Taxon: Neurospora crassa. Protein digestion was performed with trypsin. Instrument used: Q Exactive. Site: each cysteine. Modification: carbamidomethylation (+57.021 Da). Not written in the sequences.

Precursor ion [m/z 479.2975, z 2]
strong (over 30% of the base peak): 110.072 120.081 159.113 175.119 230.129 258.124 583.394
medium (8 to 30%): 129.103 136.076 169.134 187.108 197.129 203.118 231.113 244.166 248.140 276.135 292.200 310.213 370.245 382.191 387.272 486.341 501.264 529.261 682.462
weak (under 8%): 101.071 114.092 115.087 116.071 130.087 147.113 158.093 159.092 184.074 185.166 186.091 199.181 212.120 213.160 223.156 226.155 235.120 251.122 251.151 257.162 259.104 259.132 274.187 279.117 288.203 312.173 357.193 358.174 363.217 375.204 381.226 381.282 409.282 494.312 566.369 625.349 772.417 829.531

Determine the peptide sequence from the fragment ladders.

Precursor m/z = 479.2975, charge = 2+, neutral mass = 956.580 Da.

The y-ion series, read from the C-terminus, with a start of 19.018 (water plus a proton):
y1 175.119: +156.101 = R
y2 274.187: +99.068 = V
y3 387.272: +113.085 = L/I
y4 486.341: +99.069 = V
y5 583.394: +97.053 = P
y6 682.462: +99.068 = V
y7 829.531: +147.069 = F
From the last y ion to the intact peptide (MH+): 128.06 = Q

Here is the b series, read from the N-terminus and starting from a proton (1.007):
b2 276.135: +275.128 = a gap consistent with F + Q, or K + M(+15.99)
b3 375.204: +99.069 = V

With a calculated mass of 956.581 Da, QFVPVLVR is the matched peptide. The steps do not tell L from I, so the letters chosen there are not shown by the ladders.

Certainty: very high, 99%
Ion assignments: [(101.071, "a1"), (120.081, "imm F"), (158.093, "y1-NH3"), (169.134, "internal VP-CO"), (175.119, "y1"), (185.166, "internal VL-CO"), (197.129, "internal VP"), (213.160, "internal VL"), (248.140, "a2"), (257.162, "y2-NH3"), (258.124, "b2-H2O"), (274.187, "y2"), (276.135, "b2"), (292.200, "y5++"), (310.213, "internal PVL"), (357.193, "b3-H2O"), (358.174, "b3-NH3"), (370.245, "y3-NH3"), (375.204, "b3"), (387.272, "y3"), (409.282, "internal VPVL"), (486.341, "y4"), (566.369, "y5-NH3"), (583.394, "y5"), (682.462, "y6"), (829.531, "y7")]